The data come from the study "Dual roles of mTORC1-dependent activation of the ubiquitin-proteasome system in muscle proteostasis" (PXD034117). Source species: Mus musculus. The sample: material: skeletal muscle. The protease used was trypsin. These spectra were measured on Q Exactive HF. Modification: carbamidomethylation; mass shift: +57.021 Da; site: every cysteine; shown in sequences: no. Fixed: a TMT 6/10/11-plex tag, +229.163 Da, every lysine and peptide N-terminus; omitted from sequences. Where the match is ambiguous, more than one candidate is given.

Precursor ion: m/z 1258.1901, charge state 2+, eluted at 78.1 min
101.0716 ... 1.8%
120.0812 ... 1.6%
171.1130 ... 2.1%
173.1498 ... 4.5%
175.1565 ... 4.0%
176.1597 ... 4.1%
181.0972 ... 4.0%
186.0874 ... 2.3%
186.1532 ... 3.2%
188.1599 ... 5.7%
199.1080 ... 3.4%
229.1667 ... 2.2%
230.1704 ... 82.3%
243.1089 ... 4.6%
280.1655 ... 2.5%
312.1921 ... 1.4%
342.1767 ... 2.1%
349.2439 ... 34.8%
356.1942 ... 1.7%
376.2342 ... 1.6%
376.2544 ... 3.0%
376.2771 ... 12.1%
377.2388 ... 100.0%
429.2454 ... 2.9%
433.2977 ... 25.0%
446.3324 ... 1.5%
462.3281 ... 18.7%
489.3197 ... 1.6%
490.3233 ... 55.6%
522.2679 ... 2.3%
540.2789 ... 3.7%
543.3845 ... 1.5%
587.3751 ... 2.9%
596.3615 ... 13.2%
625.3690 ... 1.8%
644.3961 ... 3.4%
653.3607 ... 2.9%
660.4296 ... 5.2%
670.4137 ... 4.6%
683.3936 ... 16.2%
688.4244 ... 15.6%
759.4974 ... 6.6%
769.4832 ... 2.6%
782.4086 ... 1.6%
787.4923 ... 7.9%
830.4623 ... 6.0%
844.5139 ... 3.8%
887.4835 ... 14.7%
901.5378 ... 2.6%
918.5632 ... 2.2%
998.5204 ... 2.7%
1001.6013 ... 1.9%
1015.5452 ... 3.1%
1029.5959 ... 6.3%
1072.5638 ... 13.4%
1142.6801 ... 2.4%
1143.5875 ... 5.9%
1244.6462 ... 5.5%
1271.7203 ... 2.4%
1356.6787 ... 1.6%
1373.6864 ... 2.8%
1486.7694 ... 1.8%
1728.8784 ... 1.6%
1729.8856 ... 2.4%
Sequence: FLPTVGGQLETAGQGFSYGK
Probability correct: 99%
Chemical formula: C110[13C]8H181N25[15N]2O33 | Mass error: +5.3 ppm | Bond coverage: 18 of 19 | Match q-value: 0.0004 | From protein: Myozenin-1 (Myoz1, Q9JK37) | Protein's organism: Mus musculus | Measured neutral mass: 2514.366 Da
Assignments:
101.0716: Q immonium
120.0812: F immonium
171.1130: PT-CO internal
181.0972: PT-H2O internal
186.0874: GQ internal
199.1080: PT internal
230.1704: whole tag
243.1089: GGQ internal
312.1921: LPT internal
342.1767: VGGQ internal
349.2439: a1
356.1942: GGQL internal
376.2771: y1
377.2388: b1
433.2977: y2
462.3281: a2
490.3233: b2
540.2789: PTVGGQ internal
587.3751: b3
596.3615: y3
660.4296: a4
670.4137: b4-H2O
683.3936: y4
688.4244: b4
759.4974: a5
769.4832: b5-H2O
787.4923: b5
830.4623: y5
844.5139: b6
887.4835: y6
901.5378: b7
998.5204: y7-NH3
1001.6013: a8
1015.5452: y7
1029.5959: b8
1072.5638: y8
1142.6801: b9
1244.6462: y10
1271.7203: b10
1373.6864: y11
1486.7694: y12
1728.8784: y15
1729.8856: y15 isotope